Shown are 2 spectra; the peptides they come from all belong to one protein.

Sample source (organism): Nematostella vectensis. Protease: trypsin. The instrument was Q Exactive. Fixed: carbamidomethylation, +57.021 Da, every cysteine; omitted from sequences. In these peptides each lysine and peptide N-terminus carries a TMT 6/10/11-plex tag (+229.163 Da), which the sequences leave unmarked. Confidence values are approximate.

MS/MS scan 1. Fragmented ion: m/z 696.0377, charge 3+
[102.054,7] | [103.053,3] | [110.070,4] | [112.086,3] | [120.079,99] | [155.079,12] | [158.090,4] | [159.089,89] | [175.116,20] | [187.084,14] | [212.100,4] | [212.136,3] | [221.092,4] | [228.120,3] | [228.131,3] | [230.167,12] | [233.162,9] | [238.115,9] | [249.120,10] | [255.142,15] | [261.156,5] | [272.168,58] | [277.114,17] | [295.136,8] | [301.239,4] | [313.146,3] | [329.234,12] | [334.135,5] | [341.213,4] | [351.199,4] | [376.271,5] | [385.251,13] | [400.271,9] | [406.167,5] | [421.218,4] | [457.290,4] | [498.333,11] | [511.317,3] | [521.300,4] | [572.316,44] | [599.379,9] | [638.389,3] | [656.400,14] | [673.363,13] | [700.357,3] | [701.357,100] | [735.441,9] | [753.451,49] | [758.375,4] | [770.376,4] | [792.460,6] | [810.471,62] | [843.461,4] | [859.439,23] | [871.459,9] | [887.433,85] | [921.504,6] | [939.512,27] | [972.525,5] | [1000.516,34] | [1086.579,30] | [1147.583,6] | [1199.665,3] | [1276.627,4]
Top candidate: VAGDEWLFEGPGTLIPR - fairly high
Peak annotations: 102.054: imm E, 112.086: imm R-NH3, 120.079: imm F, 155.079: internal-GP, 158.090: y1-NH3, 159.089: imm W, 175.116: y1, 212.100: internal-GPG, 230.167: intact tag, 233.162: internal-LF-CO, 249.120: internal-FE-CO, 255.142: y2-NH3, 261.156: internal-LF, 272.168: y2, 277.114: internal-FE, 301.239: a1, 313.146: internal-GPGT, 329.234: b1, 334.135: internal-FEG, 385.251: y3, 400.271: b2, 457.290: b3, 498.333: y4, 572.316: b4, 599.379: y5, 638.389: y6-H2O, 656.400: y6, 673.363: a5, 701.357: b5, 735.441: y7-H2O, 753.451: y7, 792.460: y8-H2O, 810.471: y8, 859.439: a6, 887.433: b6, 921.504: y9-H2O, 939.512: y9, 972.525: a7, 1000.516: b7, 1086.579: y10, 1147.583: b8, 1199.665: y11, 1276.627: b9

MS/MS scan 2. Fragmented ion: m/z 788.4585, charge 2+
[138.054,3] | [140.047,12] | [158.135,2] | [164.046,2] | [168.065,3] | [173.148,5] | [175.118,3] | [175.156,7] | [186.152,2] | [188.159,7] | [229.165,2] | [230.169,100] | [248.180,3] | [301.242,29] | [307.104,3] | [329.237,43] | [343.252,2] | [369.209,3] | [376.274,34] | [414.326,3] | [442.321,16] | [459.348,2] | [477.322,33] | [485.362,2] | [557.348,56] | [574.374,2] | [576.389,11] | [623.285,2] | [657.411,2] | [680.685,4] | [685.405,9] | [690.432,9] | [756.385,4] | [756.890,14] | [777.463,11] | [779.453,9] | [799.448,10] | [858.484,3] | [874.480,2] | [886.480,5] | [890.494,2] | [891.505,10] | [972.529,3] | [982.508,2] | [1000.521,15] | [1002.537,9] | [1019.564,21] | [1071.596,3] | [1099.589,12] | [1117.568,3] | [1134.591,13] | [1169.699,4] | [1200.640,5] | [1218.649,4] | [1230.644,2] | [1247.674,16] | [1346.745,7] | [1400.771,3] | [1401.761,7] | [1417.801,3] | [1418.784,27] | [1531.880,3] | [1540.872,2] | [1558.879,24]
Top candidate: VLDQNSNVTK - high
Peak annotations: 230.169: intact tag, 301.242: a1, 329.237: b1, 376.274: y1, 414.326: a2, 442.321: b2, 477.322: y2, 557.348: b3, 576.389: y3, 657.411: a4, 685.405: b4, 690.432: y4, 777.463: y5, 779.453: prec-H2O²⁺, 799.448: b5, 858.484: a6, 874.480: y6-NH3, 886.480: b6, 891.505: y6, 972.529: a7, 982.508: b7-H2O, 1000.521: b7, 1002.537: y7-NH3, 1019.564: y7, 1071.596: a8, 1099.589: b8, 1117.568: y8-NH3, 1134.591: y8, 1200.640: b9, 1230.644: y9-NH3, 1247.674: y9

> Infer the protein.
Major vault protein (NEMVEDRAFT_v1g190506, A7SJL4).

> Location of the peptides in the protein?
VLDQNSNVTK (22-31), VAGDEWLFEGPGTLIPR (142-158).

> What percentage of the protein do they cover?
covered=27; length=850 residues; coverage=3%